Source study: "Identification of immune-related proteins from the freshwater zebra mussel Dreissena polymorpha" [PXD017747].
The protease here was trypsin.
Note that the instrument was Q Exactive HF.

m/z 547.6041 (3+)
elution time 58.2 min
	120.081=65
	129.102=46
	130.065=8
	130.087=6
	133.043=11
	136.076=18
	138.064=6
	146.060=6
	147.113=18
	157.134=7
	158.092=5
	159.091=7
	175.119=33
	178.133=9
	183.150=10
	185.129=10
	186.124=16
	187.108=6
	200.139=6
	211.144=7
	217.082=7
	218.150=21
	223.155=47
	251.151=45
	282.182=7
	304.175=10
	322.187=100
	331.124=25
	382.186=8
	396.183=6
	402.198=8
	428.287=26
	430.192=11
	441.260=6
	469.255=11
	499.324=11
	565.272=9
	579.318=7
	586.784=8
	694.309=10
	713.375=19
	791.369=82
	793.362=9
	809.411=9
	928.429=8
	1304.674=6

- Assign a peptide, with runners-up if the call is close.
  {"HLAFPFHPEQDFR": "99%"}

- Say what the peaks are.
  y1 175.119; y4 565.272; y5 694.309; y6 791.369; y6 2+ 396.183; y7 928.429; y9 2+ 586.784; b2 251.151; b3 322.187; b4 469.255; b6 713.375; y1-NH3 158.092; b3-H2O 304.175; a2 223.155; a4 441.260; internal-LA-CO 157.134; internal-LA 185.129; internal-PFH 382.186; imm(F) 120.081

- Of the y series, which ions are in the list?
  y1, y4, y5, y6, y7 and y9.

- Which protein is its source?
  Galectin (DPMN_086799, A0A9D4KRN7), residues 83 to 95.